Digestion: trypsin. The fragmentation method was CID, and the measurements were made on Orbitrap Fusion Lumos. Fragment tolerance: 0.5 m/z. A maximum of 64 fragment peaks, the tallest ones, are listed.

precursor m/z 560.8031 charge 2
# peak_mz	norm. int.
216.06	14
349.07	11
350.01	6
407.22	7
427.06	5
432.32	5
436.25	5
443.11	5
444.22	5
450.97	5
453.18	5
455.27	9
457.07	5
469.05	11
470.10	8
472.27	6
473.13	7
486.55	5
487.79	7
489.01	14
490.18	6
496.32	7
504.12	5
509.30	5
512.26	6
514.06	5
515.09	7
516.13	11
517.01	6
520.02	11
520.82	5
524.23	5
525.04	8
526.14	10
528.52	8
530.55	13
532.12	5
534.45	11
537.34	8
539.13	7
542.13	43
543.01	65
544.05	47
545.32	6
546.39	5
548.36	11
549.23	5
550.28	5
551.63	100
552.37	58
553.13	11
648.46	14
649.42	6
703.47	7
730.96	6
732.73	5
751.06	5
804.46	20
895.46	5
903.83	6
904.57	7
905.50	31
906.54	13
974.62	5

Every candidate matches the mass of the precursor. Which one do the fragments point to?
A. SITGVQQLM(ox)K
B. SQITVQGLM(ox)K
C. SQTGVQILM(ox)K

Answer: C (SQTGVQILM(ox)K).

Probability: 0.99
Peak labels: p-H2O++ at 551.63, y8 at 905.50, y7 at 804.46, y5 at 648.46, b2 at 216.06, y8 isotope at 906.54, b5-H2O at 455.27, b5 at 473.13, y3 at 407.22, y5 isotope at 649.42, b9 at 974.62